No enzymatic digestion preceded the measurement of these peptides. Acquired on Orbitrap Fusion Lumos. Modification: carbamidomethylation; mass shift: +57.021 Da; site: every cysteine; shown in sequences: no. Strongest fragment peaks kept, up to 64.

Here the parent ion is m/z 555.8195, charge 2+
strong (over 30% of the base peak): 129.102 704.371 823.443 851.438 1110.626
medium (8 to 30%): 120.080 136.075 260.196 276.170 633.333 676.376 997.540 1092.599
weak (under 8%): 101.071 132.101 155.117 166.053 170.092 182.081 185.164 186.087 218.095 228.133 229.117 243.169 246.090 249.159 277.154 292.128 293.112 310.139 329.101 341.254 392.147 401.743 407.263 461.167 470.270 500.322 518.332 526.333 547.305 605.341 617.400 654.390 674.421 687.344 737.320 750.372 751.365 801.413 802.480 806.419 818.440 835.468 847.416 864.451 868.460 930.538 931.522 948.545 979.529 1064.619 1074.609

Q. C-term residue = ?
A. Leucine or isoleucine, L/I.

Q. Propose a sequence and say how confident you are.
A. RIAEYAFKL
Confidence in the match: secure, 99%

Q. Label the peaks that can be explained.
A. 120.08 -> Imm-F | 132.10 -> y1 | 136.08 -> Imm-Y | 243.17 -> y2-NH3 | 260.20 -> y2 | 276.17 -> int FK | 293.11 -> int EY | 407.26 -> y3 | 470.27 -> b4 | 547.31 -> parent-NH3++ | 605.34 -> a5 | 633.33 -> b5 | 676.38 -> a6 | 687.34 -> b6-NH3 | 704.37 -> b6 | 823.44 -> a7 | 851.44 -> b7 | 979.53 -> b8 | 1110.63 -> parent

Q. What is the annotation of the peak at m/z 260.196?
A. mz=260.196; ion=y2; description=the last 2 residues (KL), charge 1+

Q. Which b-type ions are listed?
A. b4, b5, b6, b7 and b8.

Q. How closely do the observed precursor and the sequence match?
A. Error in ppm: +1.0 (calculated m/z 555.8189).